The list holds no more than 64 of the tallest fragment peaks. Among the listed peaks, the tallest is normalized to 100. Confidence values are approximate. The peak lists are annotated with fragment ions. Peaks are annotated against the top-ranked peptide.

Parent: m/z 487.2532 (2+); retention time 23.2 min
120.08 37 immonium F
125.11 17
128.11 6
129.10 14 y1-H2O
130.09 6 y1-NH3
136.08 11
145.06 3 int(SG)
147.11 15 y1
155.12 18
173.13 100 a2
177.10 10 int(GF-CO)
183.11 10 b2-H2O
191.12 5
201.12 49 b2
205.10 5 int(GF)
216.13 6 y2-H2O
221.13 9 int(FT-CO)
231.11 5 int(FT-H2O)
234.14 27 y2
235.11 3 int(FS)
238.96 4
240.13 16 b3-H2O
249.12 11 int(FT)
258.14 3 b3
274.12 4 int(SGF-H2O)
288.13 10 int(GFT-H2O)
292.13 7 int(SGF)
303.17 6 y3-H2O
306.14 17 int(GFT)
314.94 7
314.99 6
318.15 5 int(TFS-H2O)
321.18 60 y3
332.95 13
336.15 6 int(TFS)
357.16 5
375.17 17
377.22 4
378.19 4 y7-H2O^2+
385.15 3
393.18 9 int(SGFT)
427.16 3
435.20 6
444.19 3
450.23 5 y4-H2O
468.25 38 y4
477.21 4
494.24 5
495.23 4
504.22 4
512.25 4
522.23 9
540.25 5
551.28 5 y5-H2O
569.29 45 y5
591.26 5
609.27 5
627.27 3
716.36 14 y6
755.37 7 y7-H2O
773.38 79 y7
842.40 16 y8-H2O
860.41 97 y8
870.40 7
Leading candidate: LSGFTFSSK
Confidence: 99%
Also possible: nothing close
Mods: none; Molecular formula: C45H68N10O14; Theoretical neutral mass: 972.4916 Da; Source protein: Uncharacterized protein (H312_00432, A0A059F4P1); Protein positions: 267-275; Protein's organism: Anncaliia algerae; Precursor neutral mass: 972.492 Da; Order not fixed by the main ion series: none

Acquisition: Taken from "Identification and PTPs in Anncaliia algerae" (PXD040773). Derived from Anncaliia algerae. The study sought new polar tube proteins of the microsporidian Anncaliia algerae. Polar tubes were purified from germinated spores, and their proteins were extracted in three ways (total extract, SDS extract, and sequential SDS then DTT extract) and identified by LC-MS/MS. Proteins were subjected to digestion with trypsin. The peptide ions were fragmented by HCD; the mass spectrometer was Q Exactive HF.